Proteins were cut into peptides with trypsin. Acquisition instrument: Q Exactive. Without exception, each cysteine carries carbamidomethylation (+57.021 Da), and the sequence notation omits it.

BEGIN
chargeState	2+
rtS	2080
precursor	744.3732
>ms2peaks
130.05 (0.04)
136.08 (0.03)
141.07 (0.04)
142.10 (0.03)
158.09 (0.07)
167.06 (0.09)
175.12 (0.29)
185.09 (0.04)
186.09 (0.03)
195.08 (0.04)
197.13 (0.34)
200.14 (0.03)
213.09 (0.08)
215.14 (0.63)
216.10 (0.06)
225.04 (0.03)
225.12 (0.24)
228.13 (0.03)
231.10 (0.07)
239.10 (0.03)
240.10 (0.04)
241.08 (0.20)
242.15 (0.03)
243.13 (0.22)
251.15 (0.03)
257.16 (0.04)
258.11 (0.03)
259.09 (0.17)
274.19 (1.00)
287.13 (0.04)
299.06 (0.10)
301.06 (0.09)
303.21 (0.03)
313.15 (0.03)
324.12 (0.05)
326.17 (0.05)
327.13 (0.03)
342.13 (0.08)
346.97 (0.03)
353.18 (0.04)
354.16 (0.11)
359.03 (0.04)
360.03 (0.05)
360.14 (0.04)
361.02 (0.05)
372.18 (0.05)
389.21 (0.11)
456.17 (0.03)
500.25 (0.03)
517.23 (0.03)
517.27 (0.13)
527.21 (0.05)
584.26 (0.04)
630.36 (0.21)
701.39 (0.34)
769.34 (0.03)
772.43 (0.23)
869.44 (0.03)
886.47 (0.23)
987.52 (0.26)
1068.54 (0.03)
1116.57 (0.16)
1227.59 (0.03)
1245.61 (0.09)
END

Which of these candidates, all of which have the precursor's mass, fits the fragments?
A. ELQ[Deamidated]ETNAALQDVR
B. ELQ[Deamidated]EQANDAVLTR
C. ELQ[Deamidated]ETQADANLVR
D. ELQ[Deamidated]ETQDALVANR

Chosen: A (ELQ[Deamidated]ETNAALQDVR). b and y ions matched: 13 for A, 6 for B, 8 for C and 7 for D.

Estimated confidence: 0.99
Annotated peaks: y2 = 274.19 | a2 = 215.14 | y6 = 701.39 | y1 = 175.12 | y9 = 987.52 | b2-H2O = 225.12 | y8 = 886.47 | y7 = 772.43 | b2 = 243.13 | y5 = 630.36 | int. Q[Deamidated]E-H2O = 241.08 | int. Q[Deamidated]E = 259.09 | y10 = 1116.57 | y4 = 517.27 | y3 = 389.21 | b3-H2O = 354.16 | y11 = 1245.61 | int. ET-H2O = 213.09 | int. Q[Deamidated]ET-H2O = 342.13 | int. ET = 231.10 | y1-NH3 = 158.09 | int. TN = 216.10 | b3 = 372.18 | int. TNA = 287.13 | int. Q[Deamidated]ET = 360.14 | y2-NH3 = 257.16 | b5-H2O = 584.26 | int. LQ = 242.15 | b7-H2O = 769.34 | y8-NH3 = 869.44 | int. NA = 186.09 | y11-H2O = 1227.59 | y4-NH3 = 500.25